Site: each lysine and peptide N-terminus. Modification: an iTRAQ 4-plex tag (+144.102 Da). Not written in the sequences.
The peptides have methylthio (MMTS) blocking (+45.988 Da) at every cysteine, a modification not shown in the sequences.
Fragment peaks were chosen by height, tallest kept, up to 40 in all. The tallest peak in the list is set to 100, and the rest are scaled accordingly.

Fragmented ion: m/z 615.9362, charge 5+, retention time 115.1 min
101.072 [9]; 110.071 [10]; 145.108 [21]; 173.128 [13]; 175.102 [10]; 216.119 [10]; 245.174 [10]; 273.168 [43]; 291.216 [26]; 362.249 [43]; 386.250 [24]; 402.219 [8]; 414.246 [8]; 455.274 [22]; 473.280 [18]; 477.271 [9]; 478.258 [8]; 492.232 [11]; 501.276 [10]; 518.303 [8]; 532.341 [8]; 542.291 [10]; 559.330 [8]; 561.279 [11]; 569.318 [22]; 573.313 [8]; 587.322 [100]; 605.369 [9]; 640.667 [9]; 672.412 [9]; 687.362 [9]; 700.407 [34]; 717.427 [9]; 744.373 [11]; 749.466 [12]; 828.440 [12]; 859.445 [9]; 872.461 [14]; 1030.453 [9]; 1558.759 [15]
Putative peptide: QISNLQQSISDAEQRGENALKDAK
Confidence: secure, 99%
PTMs: only the fixed ones; Chemical formula: C120[13C]9H219N38[15N]3O45; Calculated monoisotopic mass: 3074.6322 Da; Error: +4.0 ppm; Explained intensity: 67%; Cleavages seen: 12 of 23; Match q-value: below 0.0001; Protein: Keratin, type II cytoskeletal 1 (KRT1, P04264); Species: Homo sapiens; Observed mass: 3074.645 Da
Fragment annotation: 145.108 (tag ion); 245.174 (a1); 273.168 (b1); 291.216 (y1); 362.249 (y2); 386.250 (b2); 455.274 (b3-H2O); 473.280 (b3); 477.271 (y3); 559.330 (a4); 569.318 (b4-H2O); 573.313 (y13(3+)); 587.322 (b4); 640.667 (y15(3+)); 672.412 (a5); 700.407 (b5); 749.466 (y4); 1558.759 (b13)

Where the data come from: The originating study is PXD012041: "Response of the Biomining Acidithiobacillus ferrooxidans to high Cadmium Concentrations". Biological source: Acidithiobacillus ferrooxidans ATCC 53993. Sample details: strain: ATCC 53993; material: cells; itraq mix: control (114), adapted to 100 mM CdSO4 (115), 60 min shock in 75 mM CdSO4 (116). The peptides come from proteins digested with trypsin. Instrument = TripleTOF 5600.